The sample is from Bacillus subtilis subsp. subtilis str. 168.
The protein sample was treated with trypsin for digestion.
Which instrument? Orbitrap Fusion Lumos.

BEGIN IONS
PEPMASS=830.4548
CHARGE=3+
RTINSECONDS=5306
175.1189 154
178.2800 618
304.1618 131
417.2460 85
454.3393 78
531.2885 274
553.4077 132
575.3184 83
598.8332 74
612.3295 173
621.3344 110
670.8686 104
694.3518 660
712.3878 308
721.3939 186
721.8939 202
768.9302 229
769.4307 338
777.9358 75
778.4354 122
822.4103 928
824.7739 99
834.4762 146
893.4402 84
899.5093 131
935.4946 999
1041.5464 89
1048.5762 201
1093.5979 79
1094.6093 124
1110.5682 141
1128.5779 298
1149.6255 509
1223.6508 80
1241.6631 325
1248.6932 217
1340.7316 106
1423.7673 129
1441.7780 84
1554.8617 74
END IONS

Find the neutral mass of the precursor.
2488.343 Da, calculated as (m/z − 1.00728) × 3.

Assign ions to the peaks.
mz,ion
175.12,y1
304.16,y2
417.25,y3
531.29,y4
694.35,y5
822.41,y6
935.49,y7
1048.58,y8
1149.63,y9
575.32,y9^2
1248.69,y10
454.34,b4
553.41,b5
1041.55,b9
1128.58,b10
1241.66,b11
621.33,b11^2
1340.73,b12
670.87,b12^2
1441.78,b13
721.39,b13^2
1554.86,b14
777.94,b14^2
834.48,b15^2
1093.60,b19^2
1110.57,b10-H2O
1223.65,b11-H2O
612.33,b11-H2O^2
1423.77,b13-H2O
712.39,b13-H2O^2
768.93,b14-H2O^2
824.77,parent-NH3^3
721.89,b13^2 iso1
769.43,b14-H2O^2 iso1
778.44,b14^2 iso1

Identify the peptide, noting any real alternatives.
KILVVDDEESIVTLLQYNLER (0.99)